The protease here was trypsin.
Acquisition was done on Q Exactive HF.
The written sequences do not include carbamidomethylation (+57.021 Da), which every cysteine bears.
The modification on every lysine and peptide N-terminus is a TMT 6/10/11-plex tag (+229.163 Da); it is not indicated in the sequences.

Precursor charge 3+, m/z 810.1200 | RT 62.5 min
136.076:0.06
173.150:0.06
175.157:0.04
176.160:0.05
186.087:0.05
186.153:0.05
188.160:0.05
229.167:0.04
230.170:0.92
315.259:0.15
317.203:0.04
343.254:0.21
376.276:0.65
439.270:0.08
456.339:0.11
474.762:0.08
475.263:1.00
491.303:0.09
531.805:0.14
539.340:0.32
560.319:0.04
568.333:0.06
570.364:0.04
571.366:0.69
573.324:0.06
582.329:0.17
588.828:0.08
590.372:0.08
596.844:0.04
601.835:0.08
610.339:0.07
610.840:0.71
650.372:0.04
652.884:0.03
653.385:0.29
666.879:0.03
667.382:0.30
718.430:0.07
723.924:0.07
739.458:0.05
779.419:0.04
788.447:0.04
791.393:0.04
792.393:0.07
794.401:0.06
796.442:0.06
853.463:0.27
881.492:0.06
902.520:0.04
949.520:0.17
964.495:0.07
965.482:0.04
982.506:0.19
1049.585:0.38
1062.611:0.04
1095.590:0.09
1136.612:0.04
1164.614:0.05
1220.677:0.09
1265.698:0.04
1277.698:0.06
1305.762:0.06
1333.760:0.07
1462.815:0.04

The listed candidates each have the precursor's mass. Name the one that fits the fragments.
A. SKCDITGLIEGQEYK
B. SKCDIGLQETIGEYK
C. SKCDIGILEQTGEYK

Choose A, SKCDITGLIEGQEYK.

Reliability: firm, 99%
Fragment annotation: 136.08 = imm Y; 186.09 = internal-GQ; 230.17 = cleaved tag; 317.20 = b1; 376.28 = y1; 475.26 = b4^2; 531.81 = b5^2; 539.34 = y2; 573.32 = b6-H2O^2; 582.33 = b6^2; 601.84 = b7-H2O^2; 610.84 = b7^2; 650.37 = y3-H2O; 667.38 = b8^2; 723.92 = b9^2; 779.42 = y4-NH3; 788.45 = b10^2; 796.44 = y4; 853.46 = y5; 949.52 = b4; 964.50 = y6-H2O; 965.48 = y6-NH3; 982.51 = y6; 1062.61 = b5; 1095.59 = y7; 1220.68 = b7; 1265.70 = y9; 1305.76 = a8; 1333.76 = b8
Apparently also in the isolation window: ILDPAYQVDK (2+, m/z 810.48): 456.34 = b2; 491.30 = y2; 571.37 = b3; 590.37 = y3; 718.43 = y4; 739.46 = b5; 881.49 = y5; 902.52 = b6; 1049.59 = y7; 1164.61 = y8; 1277.70 = y9